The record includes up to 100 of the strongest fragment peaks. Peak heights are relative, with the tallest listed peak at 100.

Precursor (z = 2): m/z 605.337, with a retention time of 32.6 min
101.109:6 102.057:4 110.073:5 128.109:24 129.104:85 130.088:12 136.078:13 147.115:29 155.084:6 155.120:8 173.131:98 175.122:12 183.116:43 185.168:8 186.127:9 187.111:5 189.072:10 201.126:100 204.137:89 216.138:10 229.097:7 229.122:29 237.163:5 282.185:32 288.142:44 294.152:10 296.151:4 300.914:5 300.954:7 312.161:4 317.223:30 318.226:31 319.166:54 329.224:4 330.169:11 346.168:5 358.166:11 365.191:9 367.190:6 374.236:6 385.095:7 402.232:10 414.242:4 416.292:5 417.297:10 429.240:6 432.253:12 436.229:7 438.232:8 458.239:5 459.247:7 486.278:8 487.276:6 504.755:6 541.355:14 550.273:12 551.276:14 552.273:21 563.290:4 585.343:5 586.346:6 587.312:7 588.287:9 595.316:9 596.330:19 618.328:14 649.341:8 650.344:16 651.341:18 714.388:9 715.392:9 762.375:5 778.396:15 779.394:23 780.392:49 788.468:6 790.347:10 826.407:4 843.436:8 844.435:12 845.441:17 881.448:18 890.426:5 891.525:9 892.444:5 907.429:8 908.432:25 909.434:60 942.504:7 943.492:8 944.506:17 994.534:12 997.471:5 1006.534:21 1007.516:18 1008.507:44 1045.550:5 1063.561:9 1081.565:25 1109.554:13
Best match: KSLTGQYLN(+0.98)GK
Conf.: very strong, 99%
Other candidates: n/a
Mods: deamidation on N9
Formula: C53H88N14O18
Theoretical neutral mass: 1208.6401 Da
Matched intensity: 30%
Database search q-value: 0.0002
Stretches of unproven order: G5-Q6
Fragment ions: 101.109 a1; 129.104 y1-H2O; 130.088 y1-NH3; 136.078 Imm-Y; 147.115 y1; 186.127 y2-H2O; 187.111 y2-NH3; 204.137 y2; 216.138 b2; 319.166 y3; 329.224 b3; 414.242 y4-H2O; 432.253 y4; 595.316 y5; 596.330 prec-H2O 2+; 780.392 y7; 881.448 y8; 994.534 y9; 1006.534 b9; 1045.550 b10-H2O; 1063.561 b10; 1081.565 y10

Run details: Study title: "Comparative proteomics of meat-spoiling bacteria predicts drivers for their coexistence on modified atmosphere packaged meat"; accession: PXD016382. Recorded for this sample: material: bacterial cells; medium: meat simulation medium; time: exponential growth phase. Peptides were produced with trypsin as the protease. Instrument used: Q Exactive HF-X. Fragmentation used: HCD.